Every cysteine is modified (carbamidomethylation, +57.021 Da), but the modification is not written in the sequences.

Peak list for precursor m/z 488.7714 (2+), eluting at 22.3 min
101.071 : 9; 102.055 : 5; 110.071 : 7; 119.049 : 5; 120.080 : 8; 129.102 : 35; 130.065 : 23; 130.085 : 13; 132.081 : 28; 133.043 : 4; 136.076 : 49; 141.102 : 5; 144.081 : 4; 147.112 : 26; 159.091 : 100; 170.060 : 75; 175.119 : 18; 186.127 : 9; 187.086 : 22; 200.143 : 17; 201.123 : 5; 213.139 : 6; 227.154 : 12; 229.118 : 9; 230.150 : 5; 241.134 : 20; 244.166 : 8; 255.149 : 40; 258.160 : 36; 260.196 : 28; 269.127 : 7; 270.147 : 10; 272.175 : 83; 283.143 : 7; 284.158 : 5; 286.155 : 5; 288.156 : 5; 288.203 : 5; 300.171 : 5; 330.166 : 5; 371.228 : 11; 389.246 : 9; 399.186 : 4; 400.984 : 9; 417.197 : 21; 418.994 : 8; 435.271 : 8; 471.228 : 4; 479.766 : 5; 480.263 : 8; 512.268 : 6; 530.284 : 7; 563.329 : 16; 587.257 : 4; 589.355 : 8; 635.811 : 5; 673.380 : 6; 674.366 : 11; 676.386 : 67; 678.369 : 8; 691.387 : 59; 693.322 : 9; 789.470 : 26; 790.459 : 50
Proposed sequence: WVQQFIR
Chance of being right: 99%
Also possible: -
Elemental formula: C47H69N13O10
Calculated mass: 975.5290 Da
Bonds covered: 6 of 6
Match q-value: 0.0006
Measured neutral mass: 975.528 Da
Stretches of unproven order: none
Explained peaks:
101.071 : 9 "imm(Q)"; 102.055 : 5 "unknown"; 110.071 : 7 "unknown"; 119.049 : 5 "unknown"; 120.080 : 8 "imm(F)"; 129.102 : 35 "unknown"; 130.065 : 23 "unknown"; 130.085 : 13 "unknown"; 132.081 : 28 "unknown"; 133.043 : 4 "unknown"; 136.076 : 49 "unknown"; 141.102 : 5 "unknown"; 144.081 : 4 "unknown"; 147.112 : 26 "unknown"; 159.091 : 100 "imm(W)"; 170.060 : 75 "unknown"; 175.119 : 18 "y1"; 186.127 : 9 "unknown"; 187.086 : 22 "unknown"; 200.143 : 17 "unknown"; 201.123 : 5 "unknown"; 213.139 : 6 "unknown"; 227.154 : 12 "unknown"; 229.118 : 9 "unknown"; 230.150 : 5 "unknown"; 241.134 : 20 "unknown"; 244.166 : 8 "unknown"; 255.149 : 40 "unknown"; 258.160 : 36 "a2"; 260.196 : 28 "unknown"; 269.127 : 7 "unknown"; 270.147 : 10 "unknown"; 272.175 : 83 "unknown"; 283.143 : 7 "unknown"; 284.158 : 5 "unknown"; 286.155 : 5 "b2"; 288.156 : 5 "unknown"; 288.203 : 5 "y2"; 300.171 : 5 "unknown"; 330.166 : 5 "unknown"; 371.228 : 11 "unknown"; 389.246 : 9 "unknown"; 399.186 : 4 "unknown"; 400.984 : 9 "unknown"; 417.197 : 21 "unknown"; 418.994 : 8 "unknown"; 435.271 : 8 "y3"; 471.228 : 4 "unknown"; 479.766 : 5 "p-H2O²⁺"; 480.263 : 8 "unknown"; 512.268 : 6 "unknown"; 530.284 : 7 "unknown"; 563.329 : 16 "y4"; 587.257 : 4 "unknown"; 589.355 : 8 "unknown"; 635.811 : 5 "unknown"; 673.380 : 6 "unknown"; 674.366 : 11 "y5-NH3"; 676.386 : 67 "unknown"; 678.369 : 8 "unknown"; 691.387 : 59 "y5"; 693.322 : 9 "unknown"; 789.470 : 26 "unknown"; 790.459 : 50 "y6"

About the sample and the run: Proteolysis: trypsin. Note that the instrument was Orbitrap Exploris 480.